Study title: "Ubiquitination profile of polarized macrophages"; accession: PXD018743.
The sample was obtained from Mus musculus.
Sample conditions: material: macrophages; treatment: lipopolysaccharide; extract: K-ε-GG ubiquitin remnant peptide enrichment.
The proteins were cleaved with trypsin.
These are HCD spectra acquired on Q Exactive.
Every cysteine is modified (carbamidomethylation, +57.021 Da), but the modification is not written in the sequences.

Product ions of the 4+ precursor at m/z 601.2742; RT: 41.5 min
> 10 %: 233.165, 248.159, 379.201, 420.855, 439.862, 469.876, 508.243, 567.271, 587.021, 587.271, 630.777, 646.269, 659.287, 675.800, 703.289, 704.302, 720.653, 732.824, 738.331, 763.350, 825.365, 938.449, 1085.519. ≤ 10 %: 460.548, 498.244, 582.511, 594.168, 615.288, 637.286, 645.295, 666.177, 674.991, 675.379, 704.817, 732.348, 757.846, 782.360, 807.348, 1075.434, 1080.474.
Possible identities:
1. K(+114.04)SEEDGKEYHFISTEEMTK	0.75
2. KSEEDGK(+114.04)EYHFISTEEMTK	0.20
From protein: 55 kDa erythrocyte membrane protein (Mpp1, P70290) | Protein's organism: Mus musculus
Explained peaks for the first candidate: 825.365 is y7, 938.449 is y8, 659.287 is b10^2+, 567.271 is y14^3+, 738.331 is y6, 1085.519 is y9, 248.159 is y2, 439.862 is b10^3+, 720.653 is y18^3+, 379.201 is y3, 508.243 is y4, 732.824 is b11^2+, 703.289 is b5, 807.348 is y7-H2O, 637.286 is y5, 1080.474 is y18^2+, 757.846 is y12^2+